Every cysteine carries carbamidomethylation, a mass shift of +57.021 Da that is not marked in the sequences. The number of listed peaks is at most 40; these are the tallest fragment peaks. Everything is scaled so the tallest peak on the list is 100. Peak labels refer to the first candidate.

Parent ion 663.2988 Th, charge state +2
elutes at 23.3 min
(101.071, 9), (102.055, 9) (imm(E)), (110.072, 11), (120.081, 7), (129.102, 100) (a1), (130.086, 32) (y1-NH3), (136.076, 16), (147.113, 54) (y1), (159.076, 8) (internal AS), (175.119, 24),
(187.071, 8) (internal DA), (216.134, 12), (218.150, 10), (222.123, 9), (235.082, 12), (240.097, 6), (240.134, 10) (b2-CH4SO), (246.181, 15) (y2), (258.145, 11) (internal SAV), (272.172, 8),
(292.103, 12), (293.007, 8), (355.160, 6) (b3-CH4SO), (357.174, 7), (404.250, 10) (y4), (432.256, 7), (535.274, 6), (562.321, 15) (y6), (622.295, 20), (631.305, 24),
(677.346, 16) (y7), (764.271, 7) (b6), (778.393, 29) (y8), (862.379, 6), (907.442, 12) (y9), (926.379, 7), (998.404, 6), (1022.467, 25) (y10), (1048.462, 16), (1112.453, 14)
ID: [Formyl]-KM[Oxidation]DETDASSAVK
Estimated probability: 85%
Could also be: something else, 15%
Mods: formylation on the N-terminus and oxidation on M2; Precursor mass error: +1.0 ppm; Matched intensity: 59%; Bonds covered: 8 of 11; Source protein: TAR DNA-binding protein 43 (TARDBP, Q13148); Position in protein: 84-95; Organism: Homo sapiens; Measured neutral mass: 1324.583 Da; Order taken from the database: K1-M2, A7-S8, S9-A10

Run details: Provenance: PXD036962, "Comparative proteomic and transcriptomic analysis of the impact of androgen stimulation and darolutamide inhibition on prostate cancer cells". This sample is of Homo sapiens origin. Sample conditions: strain: VCaP; material: prostate cancer cell line. Proteolytic enzyme: trypsin. Mass spectrometer Q Exactive Plus, fragmentation HCD.